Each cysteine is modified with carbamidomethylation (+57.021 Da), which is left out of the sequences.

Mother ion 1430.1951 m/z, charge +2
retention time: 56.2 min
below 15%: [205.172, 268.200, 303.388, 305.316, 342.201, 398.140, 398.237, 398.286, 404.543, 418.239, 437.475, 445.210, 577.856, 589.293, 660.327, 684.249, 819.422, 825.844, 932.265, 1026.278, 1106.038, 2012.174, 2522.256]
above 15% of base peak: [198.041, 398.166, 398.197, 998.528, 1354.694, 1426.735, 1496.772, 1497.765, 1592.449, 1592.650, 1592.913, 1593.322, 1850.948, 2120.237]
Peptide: DLLM[+15.9949]SM[+15.9949]GSAAPSAVAAPTSAPVAAAAGGGAEK
Estimated confidence: 0.60
Lower-ranked matches: something unlisted (0.40)
Observed mass: 2858.376 Da
Matched peaks: b3 (342.201), y7 (589.293), y8 (660.327), y12 (998.528), y16 (1354.694), y18 (1496.772), y18 M+1 (1497.765), y22 (1850.948)

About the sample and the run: The material is from Schistosoma mansoni. Recorded for this sample: material: esophageal fragment of adult worm; time: adult, 45 days after mouse infection. Digest: trypsin. Acquisition instrument: Q Exactive HF.